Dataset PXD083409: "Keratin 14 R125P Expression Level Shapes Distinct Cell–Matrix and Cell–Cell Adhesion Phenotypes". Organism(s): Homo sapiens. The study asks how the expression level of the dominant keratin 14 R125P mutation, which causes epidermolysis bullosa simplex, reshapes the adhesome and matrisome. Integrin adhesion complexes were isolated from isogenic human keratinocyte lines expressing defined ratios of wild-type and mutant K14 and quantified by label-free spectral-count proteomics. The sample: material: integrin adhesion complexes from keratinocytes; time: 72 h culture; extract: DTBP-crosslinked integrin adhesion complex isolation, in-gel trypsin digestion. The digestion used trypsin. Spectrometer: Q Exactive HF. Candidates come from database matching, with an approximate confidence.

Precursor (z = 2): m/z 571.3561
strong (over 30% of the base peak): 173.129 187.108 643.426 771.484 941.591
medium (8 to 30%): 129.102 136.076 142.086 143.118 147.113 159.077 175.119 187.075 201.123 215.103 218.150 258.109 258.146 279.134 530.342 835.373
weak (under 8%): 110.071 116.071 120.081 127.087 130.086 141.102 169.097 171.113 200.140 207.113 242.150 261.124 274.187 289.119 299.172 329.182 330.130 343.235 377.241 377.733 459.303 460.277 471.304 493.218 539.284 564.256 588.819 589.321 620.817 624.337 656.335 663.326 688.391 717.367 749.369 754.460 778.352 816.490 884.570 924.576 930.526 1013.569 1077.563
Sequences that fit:
#1 SLGLQLAK[+57.0215]VR: 0.90
Molecular formula: C50H92N16O14 | Error: -0.2 ppm | Backbone bonds with an ion: 8 of 9 | Protein match: Laminin subunit gamma-2 (LAMC2, Q13753) | Protein positions: 676-685
Ion assignments:
| m/z | ion |
|---|---|
| 173.129 | a2 |
| 175.119 | y1 |
| 201.123 | b2 |
| 258.146 | b3 |
| 274.187 | y2 |
| 299.172 | internal-GLQ |
| 377.733 | y6-NH3^2 |
| 459.303 | y3 |
| 471.304 | y8^2 |
| 530.342 | y4 |
| 643.426 | y5 |
| 754.460 | y6-NH3 |
| 771.484 | y6 |
| 884.570 | y7 |
| 941.591 | y8 |